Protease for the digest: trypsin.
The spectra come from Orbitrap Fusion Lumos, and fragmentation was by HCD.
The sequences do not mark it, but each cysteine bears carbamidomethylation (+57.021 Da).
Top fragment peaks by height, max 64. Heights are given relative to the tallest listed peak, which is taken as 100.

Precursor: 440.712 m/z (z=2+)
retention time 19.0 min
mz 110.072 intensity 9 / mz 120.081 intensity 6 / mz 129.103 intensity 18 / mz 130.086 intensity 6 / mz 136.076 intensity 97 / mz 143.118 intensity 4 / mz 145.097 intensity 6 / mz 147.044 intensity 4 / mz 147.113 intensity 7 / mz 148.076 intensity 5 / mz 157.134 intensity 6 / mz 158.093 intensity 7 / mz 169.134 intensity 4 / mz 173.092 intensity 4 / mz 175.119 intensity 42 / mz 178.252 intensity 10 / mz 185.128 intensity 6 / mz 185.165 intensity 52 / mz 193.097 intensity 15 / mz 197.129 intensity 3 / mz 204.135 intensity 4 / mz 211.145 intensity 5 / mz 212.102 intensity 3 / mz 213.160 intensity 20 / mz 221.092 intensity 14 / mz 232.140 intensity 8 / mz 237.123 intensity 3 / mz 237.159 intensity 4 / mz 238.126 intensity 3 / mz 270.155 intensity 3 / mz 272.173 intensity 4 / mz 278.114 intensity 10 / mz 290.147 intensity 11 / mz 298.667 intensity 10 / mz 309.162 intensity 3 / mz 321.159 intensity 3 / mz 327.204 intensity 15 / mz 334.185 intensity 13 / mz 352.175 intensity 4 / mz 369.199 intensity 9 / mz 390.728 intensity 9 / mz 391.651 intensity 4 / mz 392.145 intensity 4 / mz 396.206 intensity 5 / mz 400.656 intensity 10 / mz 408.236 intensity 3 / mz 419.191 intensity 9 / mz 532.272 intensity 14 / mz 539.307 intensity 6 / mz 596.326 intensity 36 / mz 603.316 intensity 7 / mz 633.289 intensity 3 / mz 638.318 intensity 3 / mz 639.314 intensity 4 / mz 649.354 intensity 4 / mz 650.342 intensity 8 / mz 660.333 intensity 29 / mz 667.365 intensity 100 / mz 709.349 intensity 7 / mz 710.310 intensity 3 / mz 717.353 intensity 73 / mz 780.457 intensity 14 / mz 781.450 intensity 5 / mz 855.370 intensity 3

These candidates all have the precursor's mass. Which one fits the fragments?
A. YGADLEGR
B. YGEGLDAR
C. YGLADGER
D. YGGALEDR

The answer is D, YGGALEDR.

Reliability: very high
Interpreted peaks: {"imm Y": 136.08, "y1-NH3": 158.09, "y1": 175.12, "a2": 193.10, "b2": 221.09, "b3": 278.11, "y2": 290.15, "y3": 419.19, "y4": 532.27, "y5": 603.32, "y6": 660.33, "y7": 717.35}